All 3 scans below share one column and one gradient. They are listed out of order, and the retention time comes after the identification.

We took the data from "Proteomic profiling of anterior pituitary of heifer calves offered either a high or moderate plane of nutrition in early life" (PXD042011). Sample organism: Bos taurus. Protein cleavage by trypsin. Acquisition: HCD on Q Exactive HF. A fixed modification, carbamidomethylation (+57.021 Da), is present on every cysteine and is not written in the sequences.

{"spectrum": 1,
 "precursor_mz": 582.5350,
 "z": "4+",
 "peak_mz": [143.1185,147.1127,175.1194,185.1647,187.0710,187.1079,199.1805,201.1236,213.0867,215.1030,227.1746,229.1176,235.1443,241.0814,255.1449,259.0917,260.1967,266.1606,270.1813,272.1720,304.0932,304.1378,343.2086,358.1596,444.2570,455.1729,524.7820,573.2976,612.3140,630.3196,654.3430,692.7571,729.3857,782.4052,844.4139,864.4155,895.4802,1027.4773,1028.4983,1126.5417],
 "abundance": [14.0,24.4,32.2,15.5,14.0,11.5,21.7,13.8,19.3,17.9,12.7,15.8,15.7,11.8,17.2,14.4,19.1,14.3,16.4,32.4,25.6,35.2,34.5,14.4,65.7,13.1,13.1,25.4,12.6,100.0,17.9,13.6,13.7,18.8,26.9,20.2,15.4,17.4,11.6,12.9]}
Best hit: KHPDADSLYVEEVDVGETAPR - 99%
Peak assignments: y1 175.12 | y2 272.17 | y3 343.21 | y4 444.26 | y5 573.30 | y6 630.32 | y7 729.39 | y8 844.41 | b2 266.16 | b8 864.42 | b9 1027.48 | b10 1126.54 | y2-17 255.14 | y6-18 612.31 | DA internal 187.07 | VD-28 internal 187.11 | SL internal 201.12 | PD internal 213.09 | VD internal 215.10 | VE internal 229.12 | EE-18 internal 241.08 | EE internal 259.09 | VEE internal 358.16
RT (min): 45.7

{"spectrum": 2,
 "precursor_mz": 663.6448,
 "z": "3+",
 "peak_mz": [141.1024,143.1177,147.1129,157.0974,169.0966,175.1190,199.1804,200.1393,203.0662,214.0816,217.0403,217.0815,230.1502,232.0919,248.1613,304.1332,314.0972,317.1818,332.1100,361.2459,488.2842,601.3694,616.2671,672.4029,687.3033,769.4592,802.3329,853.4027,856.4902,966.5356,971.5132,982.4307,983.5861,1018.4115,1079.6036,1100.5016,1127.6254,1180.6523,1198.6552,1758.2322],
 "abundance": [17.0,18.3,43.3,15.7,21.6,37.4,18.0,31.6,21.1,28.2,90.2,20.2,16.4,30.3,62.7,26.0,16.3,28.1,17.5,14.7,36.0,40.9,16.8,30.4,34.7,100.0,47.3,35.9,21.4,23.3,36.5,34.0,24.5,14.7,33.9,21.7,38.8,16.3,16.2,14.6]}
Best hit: DERGSAADSEDSPAIEAIR - 99%
Peak assignments: y1 175.12 | y4 488.28 | y5 601.37 | y6 672.40 | y7 769.46 | y8 856.49 | y9 971.51 | b6 616.27 | b7 687.30 | b8 802.33 | b10 1018.41 | a2 217.08 | DSE-18 internal 314.10 | DSE internal 332.11
RT (min): 34.2

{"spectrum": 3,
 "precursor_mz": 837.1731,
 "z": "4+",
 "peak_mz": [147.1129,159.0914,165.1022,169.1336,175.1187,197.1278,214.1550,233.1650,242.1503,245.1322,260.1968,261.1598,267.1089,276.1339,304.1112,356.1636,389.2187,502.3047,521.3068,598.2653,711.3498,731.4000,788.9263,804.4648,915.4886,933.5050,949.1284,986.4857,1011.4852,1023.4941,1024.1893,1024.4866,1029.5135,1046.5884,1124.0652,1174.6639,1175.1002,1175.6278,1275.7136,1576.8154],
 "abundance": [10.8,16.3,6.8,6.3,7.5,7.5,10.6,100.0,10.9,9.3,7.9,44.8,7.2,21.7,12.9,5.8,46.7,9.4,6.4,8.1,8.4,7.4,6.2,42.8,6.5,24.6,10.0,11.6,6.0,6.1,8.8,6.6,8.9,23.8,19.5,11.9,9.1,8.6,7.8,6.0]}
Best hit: LFQLMVEHTPDEESIDWTKIEPSVNFLK - 99%
Peak assignments: y1 147.11 | y2 260.20 | y4 521.31 | y7 804.46 | y8 933.51 | y9 1046.59 | y10 1174.66 | y11 1275.71 | y12^2+ 731.40 | y13 1576.82 | y13^2+ 788.93 | y19^2+ 1124.07 | y25^3+ 986.49 | b2 261.16 | b3 389.22 | b4 502.30 | b26^3+ 1029.51 | y8-18 915.49 | a2 233.17 | QL-28 internal 214.16 | QL internal 242.15 | LM internal 245.13 | EH internal 267.11 | FQ internal 276.13 | W immonium 159.09
RT (min): 97.1